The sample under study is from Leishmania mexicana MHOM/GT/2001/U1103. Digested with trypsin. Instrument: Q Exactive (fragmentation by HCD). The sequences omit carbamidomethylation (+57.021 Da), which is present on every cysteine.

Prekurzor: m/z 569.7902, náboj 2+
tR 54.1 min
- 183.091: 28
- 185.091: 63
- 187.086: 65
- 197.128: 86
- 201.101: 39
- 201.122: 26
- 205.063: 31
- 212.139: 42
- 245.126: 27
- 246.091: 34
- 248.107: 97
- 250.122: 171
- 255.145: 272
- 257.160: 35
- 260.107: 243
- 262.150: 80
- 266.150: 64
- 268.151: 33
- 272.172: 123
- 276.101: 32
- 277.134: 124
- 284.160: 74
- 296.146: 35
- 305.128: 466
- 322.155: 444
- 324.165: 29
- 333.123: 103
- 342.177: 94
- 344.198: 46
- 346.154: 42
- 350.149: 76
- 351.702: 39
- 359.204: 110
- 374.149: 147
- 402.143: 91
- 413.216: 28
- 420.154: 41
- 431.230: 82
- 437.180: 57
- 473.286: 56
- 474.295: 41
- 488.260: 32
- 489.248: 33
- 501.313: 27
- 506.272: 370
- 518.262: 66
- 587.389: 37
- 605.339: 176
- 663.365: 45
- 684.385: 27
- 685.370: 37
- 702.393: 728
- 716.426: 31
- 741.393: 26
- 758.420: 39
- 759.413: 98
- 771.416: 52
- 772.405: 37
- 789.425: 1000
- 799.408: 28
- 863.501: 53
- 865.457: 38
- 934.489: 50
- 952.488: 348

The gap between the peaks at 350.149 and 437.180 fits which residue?
The gap equals 87.031 and corresponds to serine (S), which has a residue mass of 87.032.

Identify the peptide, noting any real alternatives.
- WYSPVFSPR - high

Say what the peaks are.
[(185.091, "internal-SP"), (197.128, "internal-PV"), (245.126, "y_4-NH3++"), (255.145, "y_2-NH3"), (266.150, "internal-SPV-H2O"), (272.172, "y_2"), (284.160, "internal-SPV"), (322.155, "a_2"), (342.177, "y_3-NH3"), (344.198, "internal-PVF"), (350.149, "b_2"), (351.702, "y_6++"), (359.204, "y_3"), (431.230, "internal-SPVF"), (437.180, "b_3"), (488.260, "y_4-H2O"), (489.248, "y_4-NH3"), (506.272, "y_4"), (605.339, "y_5"), (684.385, "y_6-H2O"), (685.370, "y_6-NH3"), (702.393, "y_6"), (771.416, "y_7-H2O"), (772.405, "y_7-NH3"), (789.425, "y_7"), (952.488, "y_8")]

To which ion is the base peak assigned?
What appears at m/z 789.425 is y_7, namely the last 7 residues (SPVFSPR), charge 1+.

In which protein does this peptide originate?
adenine phosphoribosyltransferase (LMXM_26_0140, E9AXZ5), residues 29 to 37.